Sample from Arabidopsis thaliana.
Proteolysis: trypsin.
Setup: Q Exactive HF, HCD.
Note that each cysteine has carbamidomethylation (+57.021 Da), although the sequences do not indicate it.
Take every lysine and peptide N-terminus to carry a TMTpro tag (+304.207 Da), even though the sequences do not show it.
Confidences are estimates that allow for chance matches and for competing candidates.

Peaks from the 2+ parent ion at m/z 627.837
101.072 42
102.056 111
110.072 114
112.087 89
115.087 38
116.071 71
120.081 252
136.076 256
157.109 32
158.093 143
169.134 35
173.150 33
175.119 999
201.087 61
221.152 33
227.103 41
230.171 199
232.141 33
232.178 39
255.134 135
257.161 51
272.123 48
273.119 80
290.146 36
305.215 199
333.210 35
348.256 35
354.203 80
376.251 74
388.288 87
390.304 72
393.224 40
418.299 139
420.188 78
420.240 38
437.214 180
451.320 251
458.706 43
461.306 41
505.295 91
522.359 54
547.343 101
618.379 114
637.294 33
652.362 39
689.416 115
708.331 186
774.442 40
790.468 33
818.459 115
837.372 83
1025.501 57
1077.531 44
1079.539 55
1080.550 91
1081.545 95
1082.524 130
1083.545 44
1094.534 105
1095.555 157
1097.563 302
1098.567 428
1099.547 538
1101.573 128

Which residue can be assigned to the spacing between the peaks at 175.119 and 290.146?
Observed difference: 115.027. Matching residue: aspartate (D). Residue mass: 115.027.

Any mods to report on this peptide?
Negative.

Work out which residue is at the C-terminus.
It is arginine (R).

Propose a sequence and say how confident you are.
IEAAEFDR - firm

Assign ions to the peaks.
imm(E) (102.056), imm(R-17) (112.087), imm(F) (120.081), y1-18 (157.109), y1-17 (158.093), y1 (175.119), int EAA (272.123), y2-17 (273.119), y2 (290.146), cleaved tag (305.215), a1 (390.304), b1 (418.299), y3-17 (420.188), y3 (437.214), b2 (547.343), b3 (618.379), y5 (637.294), b4 (689.416), y6 (708.331), a5 (790.468), b5 (818.459), y7 (837.372), b7 (1080.550), b7 iso1 (1081.545)

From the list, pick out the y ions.
y1, y2, y3, y5, y6 and y7.

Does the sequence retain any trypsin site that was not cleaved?
No.

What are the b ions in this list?
b1, b2, b3, b4, b5 and b7.